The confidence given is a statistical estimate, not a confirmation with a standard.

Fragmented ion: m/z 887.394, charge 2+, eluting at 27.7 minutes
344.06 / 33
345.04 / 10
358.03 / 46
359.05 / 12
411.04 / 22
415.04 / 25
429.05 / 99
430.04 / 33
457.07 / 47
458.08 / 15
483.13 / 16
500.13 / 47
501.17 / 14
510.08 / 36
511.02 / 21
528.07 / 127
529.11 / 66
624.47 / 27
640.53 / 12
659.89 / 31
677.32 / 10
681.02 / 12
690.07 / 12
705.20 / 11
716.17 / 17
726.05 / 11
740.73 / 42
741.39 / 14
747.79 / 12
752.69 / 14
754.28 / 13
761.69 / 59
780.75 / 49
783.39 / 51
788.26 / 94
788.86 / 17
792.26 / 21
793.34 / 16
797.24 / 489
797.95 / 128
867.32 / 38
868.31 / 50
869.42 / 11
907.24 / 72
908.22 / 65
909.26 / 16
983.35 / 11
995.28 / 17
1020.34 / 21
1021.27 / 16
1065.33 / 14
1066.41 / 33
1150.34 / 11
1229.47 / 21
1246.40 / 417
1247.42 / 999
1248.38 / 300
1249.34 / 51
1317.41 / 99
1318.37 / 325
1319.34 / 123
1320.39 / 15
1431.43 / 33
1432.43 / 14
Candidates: {"VDEIAPEIDDTDHAAY": "99%"}
PTMs: none | Calculated mass: 1772.7741 Da | Share of listed intensity explained: 36% | Precursor neutral mass: 1772.773 Da | Cleavage: one end was not made by the enzyme | Stretches of unproven order: V1-E3, P6-E7, D10-A15
What each peak is: 344.06 b3 | 429.05 a4 | 457.07 b4 | 458.08 b4 isotope | 500.13 a5 | 510.08 b5-H2O | 528.07 b5 | 788.26 b15-H2O^2+ | 792.26 y7 | 797.24 b15^2+ | 867.32 b8 | 907.24 y8 | 1020.34 y9 | 1021.27 y9 isotope | 1246.40 y11 | 1317.41 y12

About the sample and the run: Organisms in this study: Halobacterium salinarum and Homo sapiens. Conditions of this sample: strain: NRC-1; material: gas vesicle-depleted cell lysate; medium: complex Halobacterium medium with trace metals (CM+). The proteins had been digested by trypsin. Instrument used: LTQ Orbitrap. Fragmentation used: CID. Fragment m/z values are accurate only to about 0.5.